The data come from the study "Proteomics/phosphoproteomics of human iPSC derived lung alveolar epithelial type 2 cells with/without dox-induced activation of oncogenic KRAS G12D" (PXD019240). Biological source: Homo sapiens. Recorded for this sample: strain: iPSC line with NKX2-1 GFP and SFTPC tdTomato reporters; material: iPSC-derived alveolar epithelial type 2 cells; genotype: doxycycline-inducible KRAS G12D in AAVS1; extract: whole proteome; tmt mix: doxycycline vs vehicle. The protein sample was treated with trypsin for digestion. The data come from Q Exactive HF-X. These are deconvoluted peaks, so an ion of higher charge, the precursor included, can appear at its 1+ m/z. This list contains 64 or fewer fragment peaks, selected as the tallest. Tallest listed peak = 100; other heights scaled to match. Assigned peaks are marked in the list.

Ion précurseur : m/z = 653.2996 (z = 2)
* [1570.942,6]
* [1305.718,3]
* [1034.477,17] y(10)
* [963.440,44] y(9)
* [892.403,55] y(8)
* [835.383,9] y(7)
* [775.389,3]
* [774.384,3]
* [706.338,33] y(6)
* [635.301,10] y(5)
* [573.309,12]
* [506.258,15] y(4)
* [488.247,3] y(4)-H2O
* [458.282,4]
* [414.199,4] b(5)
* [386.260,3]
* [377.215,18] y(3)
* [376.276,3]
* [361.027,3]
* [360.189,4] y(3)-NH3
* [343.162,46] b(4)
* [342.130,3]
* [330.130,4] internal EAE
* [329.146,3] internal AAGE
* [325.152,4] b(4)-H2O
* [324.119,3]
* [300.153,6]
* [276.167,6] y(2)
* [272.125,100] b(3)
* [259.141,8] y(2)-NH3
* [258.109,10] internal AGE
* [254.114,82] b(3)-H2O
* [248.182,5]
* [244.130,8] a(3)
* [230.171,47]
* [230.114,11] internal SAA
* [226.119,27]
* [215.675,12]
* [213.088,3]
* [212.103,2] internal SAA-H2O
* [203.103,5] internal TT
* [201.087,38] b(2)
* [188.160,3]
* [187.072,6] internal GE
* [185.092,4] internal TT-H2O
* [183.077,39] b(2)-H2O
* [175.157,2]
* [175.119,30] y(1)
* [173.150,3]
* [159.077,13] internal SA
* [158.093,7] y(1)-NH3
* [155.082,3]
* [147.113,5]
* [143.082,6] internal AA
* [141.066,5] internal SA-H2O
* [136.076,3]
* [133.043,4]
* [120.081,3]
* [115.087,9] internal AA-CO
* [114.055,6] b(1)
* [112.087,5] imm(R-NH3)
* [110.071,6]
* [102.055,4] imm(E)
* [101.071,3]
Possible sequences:
- (ac)-ASAAAGEAEETTR, probability 99%
Chemical formula: C51H84N16O24; Monoisotopic mass: 1304.5844 Da; Protein match: Myb-related transcription factor, partner of profilin (MYPOP, Q86VE0); Observed mass: 1304.585 Da; Order not fixed by the main ion series: none